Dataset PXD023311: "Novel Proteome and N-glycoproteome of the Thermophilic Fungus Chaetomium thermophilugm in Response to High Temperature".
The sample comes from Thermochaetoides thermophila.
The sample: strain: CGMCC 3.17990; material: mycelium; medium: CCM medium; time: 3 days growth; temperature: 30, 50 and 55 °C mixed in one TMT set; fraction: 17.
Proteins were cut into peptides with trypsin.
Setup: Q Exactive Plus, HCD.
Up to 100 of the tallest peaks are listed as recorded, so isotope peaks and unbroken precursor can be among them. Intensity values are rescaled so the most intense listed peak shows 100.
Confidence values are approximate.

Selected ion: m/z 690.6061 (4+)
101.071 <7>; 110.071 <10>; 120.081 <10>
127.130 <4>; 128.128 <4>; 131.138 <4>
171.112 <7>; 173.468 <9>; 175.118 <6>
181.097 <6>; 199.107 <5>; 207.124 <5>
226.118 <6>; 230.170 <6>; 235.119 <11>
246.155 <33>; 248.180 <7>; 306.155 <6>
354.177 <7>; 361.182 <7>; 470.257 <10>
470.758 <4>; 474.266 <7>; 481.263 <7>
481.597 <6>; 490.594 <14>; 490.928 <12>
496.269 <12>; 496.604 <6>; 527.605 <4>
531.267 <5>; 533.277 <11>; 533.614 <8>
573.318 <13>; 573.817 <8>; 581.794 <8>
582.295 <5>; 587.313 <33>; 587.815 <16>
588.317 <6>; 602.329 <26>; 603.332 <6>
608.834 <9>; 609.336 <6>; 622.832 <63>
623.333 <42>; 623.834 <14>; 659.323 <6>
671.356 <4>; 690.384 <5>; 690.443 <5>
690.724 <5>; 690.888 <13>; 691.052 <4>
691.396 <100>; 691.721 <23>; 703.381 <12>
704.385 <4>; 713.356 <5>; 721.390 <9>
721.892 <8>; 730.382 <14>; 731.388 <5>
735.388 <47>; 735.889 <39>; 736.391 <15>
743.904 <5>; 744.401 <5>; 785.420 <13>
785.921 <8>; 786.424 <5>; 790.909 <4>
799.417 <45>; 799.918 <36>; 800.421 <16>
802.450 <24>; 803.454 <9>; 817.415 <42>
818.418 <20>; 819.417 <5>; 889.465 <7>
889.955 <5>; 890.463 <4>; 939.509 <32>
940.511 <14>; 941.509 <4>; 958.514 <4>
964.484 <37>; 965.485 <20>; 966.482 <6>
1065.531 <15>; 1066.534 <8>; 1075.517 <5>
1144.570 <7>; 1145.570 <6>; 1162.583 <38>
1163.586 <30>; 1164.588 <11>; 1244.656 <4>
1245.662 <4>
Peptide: (+229.16)-ASVDTVHPHAPQQPTFSQQLDAR - almost certain, 99%
Molecular formula: C117[13C]4H188N35[15N]O38; Monoisotopic mass: 2758.3990 Da; Precursor mass error: -1.3 ppm; Matched intensity: 76%; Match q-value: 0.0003; Protein match: FAR1 domain-containing protein (CTHT_0071410, G0SFM8); Protein positions: 65-87; Protein's organism: Chaetomium thermophilum; Observed mass: 2758.395 Da
Peak labels: 101.071 is Q immonium, 110.071 is H immonium, 120.081 is F immonium, 127.130 is reporter, 128.128 is reporter, 131.138 is reporter, 171.112 is int. PT-CO, 175.118 is y_1, 181.097 is y_3^2+, 199.107 is int. PT, 207.124 is int. HP-CO, 226.118 is int. PQ, 230.170 is tag ion, 235.119 is int. HP, 246.155 is y_2, 306.155 is int. PHA, 354.177 is int. PQQ, 361.182 is y_3, 470.257 is b_7^2+, 470.758 is b_7^2+ 13C, 474.266 is y_4, 490.594 is b_12^3+, 490.928 is b_12^3+ 13C, 531.267 is int. PHAPQ, 581.794 is y_10^2+, 582.295 is y_10^2+ 13C, 587.313 is b_9^2+, 587.815 is b_9^2+ 13C, 588.317 is b_9^2+ 13C2, 602.329 is b_4, 603.332 is b_4 13C, 622.832 is b_10^2+, 623.333 is b_10^2+ 13C, 623.834 is b_10^2+ 13C2, 659.323 is int. PHAPQQ, 671.356 is b_11^2+, 703.381 is b_5, 704.385 is b_5 13C, 713.356 is y_6-NH3, 730.382 is y_6, 731.388 is y_6 13C, 735.388 is b_12^2+, 735.889 is b_12^2+ 13C, 736.391 is b_12^2+ 13C2, 790.909 is b_13-NH3^2+, 799.417 is b_13^2+, 799.918 is b_13^2+ 13C, 800.421 is b_13^2+ 13C2, 802.450 is b_6, 803.454 is b_6 13C, 817.415 is y_7, 818.418 is y_7 13C, 819.417 is y_7 13C2, 889.465 is b_15-H2O^2+, 889.955 is b_15-NH3^2+, 890.463 is b_15-NH3^2+ 13C, 939.509 is b_7, 940.511 is b_7 13C, 941.509 is b_7 13C2, 964.484 is y_8, 965.485 is y_8 13C, 966.482 is y_8 13C2, 1065.531 is y_9, 1066.534 is y_9 13C, 1144.570 is y_10-H2O, 1145.570 is y_10-H2O 13C, 1162.583 is y_10, 1163.586 is y_10 13C, 1164.588 is y_10 13C2, 1244.656 is b_10, 1245.662 is b_10 13C